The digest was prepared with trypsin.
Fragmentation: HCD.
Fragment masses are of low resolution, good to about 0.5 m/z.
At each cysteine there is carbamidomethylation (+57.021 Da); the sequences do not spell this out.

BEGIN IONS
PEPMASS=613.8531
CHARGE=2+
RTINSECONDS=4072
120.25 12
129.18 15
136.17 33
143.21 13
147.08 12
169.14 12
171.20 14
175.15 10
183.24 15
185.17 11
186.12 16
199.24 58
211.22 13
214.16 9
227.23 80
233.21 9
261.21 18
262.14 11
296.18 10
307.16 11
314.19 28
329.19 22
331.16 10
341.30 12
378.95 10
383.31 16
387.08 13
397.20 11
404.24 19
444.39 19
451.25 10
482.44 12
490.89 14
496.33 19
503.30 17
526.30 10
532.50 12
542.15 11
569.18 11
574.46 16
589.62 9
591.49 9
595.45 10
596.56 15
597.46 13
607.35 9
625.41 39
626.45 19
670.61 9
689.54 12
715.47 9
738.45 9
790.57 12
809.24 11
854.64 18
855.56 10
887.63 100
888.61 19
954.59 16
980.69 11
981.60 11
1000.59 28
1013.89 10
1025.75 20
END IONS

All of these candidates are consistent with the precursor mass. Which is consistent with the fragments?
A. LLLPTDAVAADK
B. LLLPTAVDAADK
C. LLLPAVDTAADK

A
b and y ion matches: 11 for A, 9 for B and 9 for C.

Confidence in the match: confident
What each peak is: y1-H2O (129.18) | y1 (147.08) | a2 (199.24) | b2 (227.23) | y2 (262.14) | y4 (404.24) | y9(2+) (444.39) | y5 (503.30) | y6 (574.46) | a6 (625.41) | y7 (689.54) | y8 (790.57) | y9 (887.63) | y9 iso1 (888.61) | y10 (1000.59)